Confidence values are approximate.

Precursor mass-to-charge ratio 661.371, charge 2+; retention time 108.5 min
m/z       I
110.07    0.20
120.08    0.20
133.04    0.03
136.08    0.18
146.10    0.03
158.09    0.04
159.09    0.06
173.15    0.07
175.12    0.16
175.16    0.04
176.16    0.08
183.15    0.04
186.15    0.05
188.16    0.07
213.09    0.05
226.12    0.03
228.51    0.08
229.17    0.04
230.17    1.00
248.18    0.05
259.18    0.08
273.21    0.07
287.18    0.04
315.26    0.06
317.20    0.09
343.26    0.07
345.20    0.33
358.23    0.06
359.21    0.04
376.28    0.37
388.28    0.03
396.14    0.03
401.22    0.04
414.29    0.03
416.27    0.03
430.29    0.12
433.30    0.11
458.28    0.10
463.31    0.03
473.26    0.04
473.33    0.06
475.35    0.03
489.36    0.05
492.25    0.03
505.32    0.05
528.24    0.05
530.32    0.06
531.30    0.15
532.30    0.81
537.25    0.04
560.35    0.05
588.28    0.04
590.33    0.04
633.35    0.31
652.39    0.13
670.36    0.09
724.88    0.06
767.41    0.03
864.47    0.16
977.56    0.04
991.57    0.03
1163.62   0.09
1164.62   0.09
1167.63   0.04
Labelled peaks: 120.08 = immonium F | 230.17 = intact tag | 317.20 = a1 | 345.20 = b1 | 376.28 = y1 | 430.29 = a2 | 458.28 = b2 | 505.32 = y2 | 652.39 = y3 | 670.36 = b4 | 767.41 = y4 | 864.47 = y5 | 977.56 = y6
Best hit: (tmt)-DLPDFEK(tmt) - 0.99
Modifications: a TMT 6/10/11-plex tag on the N-terminus and a TMT 6/10/11-plex tag on K7 | Elemental formula: C55[13C]8H98N10[15N]2O18 | Cleavages seen: 6 of 6 | Neutral mass: 1320.727 Da | Peptide ends: one end was not made by the enzyme | Stretches of unproven order: none

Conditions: Sample source (organism): Saccharomyces cerevisiae. The study asks which nuclear proteins change in abundance in the earliest stages of replicative aging in budding yeast. Nuclei from young daughter cells (about 0-2 generations) and moderately aged mother cells (about 6-7 generations) from mini-chemostat aging devices were compared by TMT proteomics, with 5 biological replicates per group multiplexed together. Proteins were digested with trypsin. Source instrument: Q Exactive.